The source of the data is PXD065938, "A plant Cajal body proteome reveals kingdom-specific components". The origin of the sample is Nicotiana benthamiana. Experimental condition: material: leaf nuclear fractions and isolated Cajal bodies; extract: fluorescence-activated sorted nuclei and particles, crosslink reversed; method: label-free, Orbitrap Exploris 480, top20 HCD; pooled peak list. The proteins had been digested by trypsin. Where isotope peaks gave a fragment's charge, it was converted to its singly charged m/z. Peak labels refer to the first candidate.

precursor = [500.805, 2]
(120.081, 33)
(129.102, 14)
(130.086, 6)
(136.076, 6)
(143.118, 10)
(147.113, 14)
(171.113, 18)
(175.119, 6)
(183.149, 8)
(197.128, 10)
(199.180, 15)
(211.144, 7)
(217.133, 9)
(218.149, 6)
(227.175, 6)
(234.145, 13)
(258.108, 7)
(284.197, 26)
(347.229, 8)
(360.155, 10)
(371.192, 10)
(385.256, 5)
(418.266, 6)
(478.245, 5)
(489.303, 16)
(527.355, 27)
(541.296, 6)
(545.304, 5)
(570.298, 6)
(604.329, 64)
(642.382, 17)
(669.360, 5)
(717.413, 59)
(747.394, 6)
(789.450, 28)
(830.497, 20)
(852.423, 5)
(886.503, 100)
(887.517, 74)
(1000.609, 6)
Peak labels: [(147.113, "y1"), (234.145, "y2"), (347.229, "y3"), (418.266, "y4"), (489.303, "y5"), (604.329, "y6"), (717.413, "y7"), (830.497, "y8"), (887.517, "y9"), (171.113, "b2"), (284.197, "b3"), (129.102, "y1-H2O"), (130.086, "y1-NH3"), (143.118, "a2"), (1000.609, "p"), (199.180, "internal LI-CO"), (227.175, "internal LI"), (258.108, "internal DAA"), (371.192, "internal IDAA")]
Proposed peptide: LGLIDAALSK, probability 0.99
PTMs: none; Monoisotopic mass: 999.5964 Da; Intensity explained: 56%; Observed mass: 999.595 Da